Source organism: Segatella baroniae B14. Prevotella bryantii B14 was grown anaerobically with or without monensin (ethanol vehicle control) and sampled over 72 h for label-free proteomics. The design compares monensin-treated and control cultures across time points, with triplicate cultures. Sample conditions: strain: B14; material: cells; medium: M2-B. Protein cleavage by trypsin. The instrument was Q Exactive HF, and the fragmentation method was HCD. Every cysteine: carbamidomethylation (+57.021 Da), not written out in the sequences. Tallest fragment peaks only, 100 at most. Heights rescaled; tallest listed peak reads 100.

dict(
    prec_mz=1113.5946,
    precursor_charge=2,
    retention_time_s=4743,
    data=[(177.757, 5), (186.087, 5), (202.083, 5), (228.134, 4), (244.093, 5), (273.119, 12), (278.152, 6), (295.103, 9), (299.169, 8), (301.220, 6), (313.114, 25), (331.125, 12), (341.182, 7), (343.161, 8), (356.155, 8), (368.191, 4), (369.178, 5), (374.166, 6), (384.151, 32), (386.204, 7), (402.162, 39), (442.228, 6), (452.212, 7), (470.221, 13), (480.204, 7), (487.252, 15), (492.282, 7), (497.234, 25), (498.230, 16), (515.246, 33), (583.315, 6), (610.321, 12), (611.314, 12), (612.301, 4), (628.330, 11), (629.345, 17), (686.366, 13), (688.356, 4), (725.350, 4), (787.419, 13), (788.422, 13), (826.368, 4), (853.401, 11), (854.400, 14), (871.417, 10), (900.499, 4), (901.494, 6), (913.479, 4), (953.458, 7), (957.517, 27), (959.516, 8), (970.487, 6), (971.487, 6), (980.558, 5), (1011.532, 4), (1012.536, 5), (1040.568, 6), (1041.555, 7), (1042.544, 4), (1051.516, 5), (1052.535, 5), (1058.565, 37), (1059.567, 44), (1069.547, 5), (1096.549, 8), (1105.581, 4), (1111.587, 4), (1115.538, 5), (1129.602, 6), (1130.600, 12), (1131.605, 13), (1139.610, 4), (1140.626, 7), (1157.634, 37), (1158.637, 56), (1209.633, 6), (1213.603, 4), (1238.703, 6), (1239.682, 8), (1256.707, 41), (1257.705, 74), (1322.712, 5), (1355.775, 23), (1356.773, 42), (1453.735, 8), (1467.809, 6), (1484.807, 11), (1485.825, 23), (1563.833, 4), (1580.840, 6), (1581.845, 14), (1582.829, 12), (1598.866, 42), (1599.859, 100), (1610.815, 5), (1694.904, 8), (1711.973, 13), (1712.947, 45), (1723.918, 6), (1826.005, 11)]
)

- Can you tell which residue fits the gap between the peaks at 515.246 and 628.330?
  Peak-to-peak difference 113.084; matches leucine or isoleucine (L/I), residue mass 113.084.

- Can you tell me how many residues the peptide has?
  The peptide has 21 residues.

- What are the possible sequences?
  ESNALINEVVVTGLTGHTLMK
Estimated confidence: 0.99

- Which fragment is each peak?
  {"int. NA": 186.09, "int. SN": 202.08, "int. IN": 228.13, "int. NE": 244.09, "int. SNA": 273.12, "y2": 278.15, "int. NAL": 299.17, "b3-H2O": 313.11, "b3": 331.13, "int. NEV": 343.16, "a4": 374.17, "b4-H2O": 384.15, "int. SNAL": 386.20, "b4": 402.16, "int. NEVV": 442.23, "a5": 487.25, "y4": 492.28, "b5-H2O": 497.23, "b5": 515.25, "b6-H2O": 610.32, "b6": 628.33, "y5": 629.35, "y6": 686.37, "b7-NH3": 725.35, "y7": 787.42, "y7 iso1": 788.42, "b8-H2O": 853.40, "b8-NH3": 854.40, "b8": 871.42, "y8": 900.50, "b9-NH3": 953.46, "y9": 957.52, "b9": 970.49, "b9 iso1": 971.49, "y10-H2O": 1040.57, "a10": 1041.56, "b10-NH3": 1052.54, "y10": 1058.57, "y10 iso1": 1059.57, "b10": 1069.55, "y11-H2O": 1139.61, "y11": 1157.63, "y12-H2O": 1238.70, "y12-NH3": 1239.68, "y12": 1256.71, "y13": 1355.78, "y14": 1484.81, "y15-NH3": 1581.85, "y15": 1598.87, "y16-NH3": 1694.90}

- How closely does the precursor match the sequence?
  The deviation from the calculated m/z of 1113.5936 is +0.9 ppm.

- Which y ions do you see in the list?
  y2, y4, y5, y6, y7, y8, y9, y10, y11, y12, y13, y14 and y15.

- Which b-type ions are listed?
  b3, b4, b5, b6, b8, b9 and b10.

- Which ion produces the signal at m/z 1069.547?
  Ion: b10. m/z: 1069.547. Corresponds to the first 10 residues (ESNALINEVV), charge 1+.